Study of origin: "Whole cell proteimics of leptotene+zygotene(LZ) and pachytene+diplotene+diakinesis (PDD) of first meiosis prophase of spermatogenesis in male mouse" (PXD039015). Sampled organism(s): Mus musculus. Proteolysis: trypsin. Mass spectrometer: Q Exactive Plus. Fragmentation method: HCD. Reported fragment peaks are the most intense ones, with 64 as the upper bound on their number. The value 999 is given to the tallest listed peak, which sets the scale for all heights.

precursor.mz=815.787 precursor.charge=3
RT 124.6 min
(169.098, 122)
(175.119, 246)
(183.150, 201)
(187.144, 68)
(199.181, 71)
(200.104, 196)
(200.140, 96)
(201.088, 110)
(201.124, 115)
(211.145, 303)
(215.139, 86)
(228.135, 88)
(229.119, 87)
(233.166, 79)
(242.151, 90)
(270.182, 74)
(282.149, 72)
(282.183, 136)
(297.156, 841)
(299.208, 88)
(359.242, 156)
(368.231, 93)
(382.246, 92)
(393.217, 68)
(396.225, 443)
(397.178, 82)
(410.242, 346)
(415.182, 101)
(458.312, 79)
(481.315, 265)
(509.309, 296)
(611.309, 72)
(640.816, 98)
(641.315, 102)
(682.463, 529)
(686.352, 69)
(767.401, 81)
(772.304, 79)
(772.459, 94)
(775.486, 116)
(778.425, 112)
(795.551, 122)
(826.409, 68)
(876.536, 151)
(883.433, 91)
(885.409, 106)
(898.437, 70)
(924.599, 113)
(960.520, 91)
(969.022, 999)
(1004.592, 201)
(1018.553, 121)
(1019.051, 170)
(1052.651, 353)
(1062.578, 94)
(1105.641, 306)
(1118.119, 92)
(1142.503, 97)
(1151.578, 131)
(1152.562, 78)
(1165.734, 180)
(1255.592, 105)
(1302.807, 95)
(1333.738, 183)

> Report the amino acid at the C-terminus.
R, that is, arginine.

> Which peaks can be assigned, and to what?
175.119 y1, 359.242 y3, 682.463 y6, 795.551 y7, 924.599 y8, 1052.651 y9, 1165.734 y10, 1302.807 y11, 969.022 y16^2+, 1018.553 y17^2+, 1118.119 y19^2+, 211.145 b2, 282.183 b3, 410.242 b4, 509.309 b5, 640.816 b11^2+, 960.520 y16-NH3^2+, 393.217 b4-NH3, 183.150 a2, 382.246 a4, 481.315 a5, 169.098 internal-PA, 200.104 internal-AQ, 200.140 internal-QV-CO, 228.135 internal-QV, 242.151 internal-LQ, 297.156 internal-PAQ, 396.225 internal-PAQV, 641.315 b11^2+ iso1, 1019.051 y17^2+ iso1

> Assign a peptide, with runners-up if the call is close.
LPAQVPMEYNHLQEIPIIALR 99%

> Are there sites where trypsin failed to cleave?
No site was missed.

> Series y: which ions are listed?
y1, y3, y6, y7, y8, y9, y10, y11, y16, y17 and y19.